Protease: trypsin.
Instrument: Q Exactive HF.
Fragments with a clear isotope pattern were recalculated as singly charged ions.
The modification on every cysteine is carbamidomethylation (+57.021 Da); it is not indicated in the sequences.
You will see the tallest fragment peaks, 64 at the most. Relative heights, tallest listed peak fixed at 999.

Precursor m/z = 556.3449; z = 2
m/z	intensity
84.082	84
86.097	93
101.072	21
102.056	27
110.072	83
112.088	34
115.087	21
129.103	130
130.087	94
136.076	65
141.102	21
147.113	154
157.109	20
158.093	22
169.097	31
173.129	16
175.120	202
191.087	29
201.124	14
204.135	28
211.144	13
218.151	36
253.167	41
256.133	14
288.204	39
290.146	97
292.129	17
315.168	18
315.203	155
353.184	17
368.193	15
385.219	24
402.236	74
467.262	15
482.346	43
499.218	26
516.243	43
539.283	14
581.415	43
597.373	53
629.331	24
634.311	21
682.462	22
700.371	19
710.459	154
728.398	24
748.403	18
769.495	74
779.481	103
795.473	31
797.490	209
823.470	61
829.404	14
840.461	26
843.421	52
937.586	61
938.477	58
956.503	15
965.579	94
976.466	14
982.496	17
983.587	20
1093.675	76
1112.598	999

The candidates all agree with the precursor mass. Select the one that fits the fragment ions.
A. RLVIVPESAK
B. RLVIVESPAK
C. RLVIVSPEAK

B

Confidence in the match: 0.99
Assigned peaks: 147.113: y1; 218.151: y2; 315.203: y3; 402.236: y4; 482.346: b4; 581.415: b5; 710.459: b6; 797.490: b7; 965.579: b9; 129.103: y1-H2O; 130.087: y1-NH3; 201.124: y2-NH3; 253.167: b2-NH3; 779.481: b7-H2O; 682.462: a6; 769.495: a7; 937.586: a9; 84.082: imm. K-NH3; 86.097: imm. L/I; 102.056: imm. E; 112.088: imm. R-NH3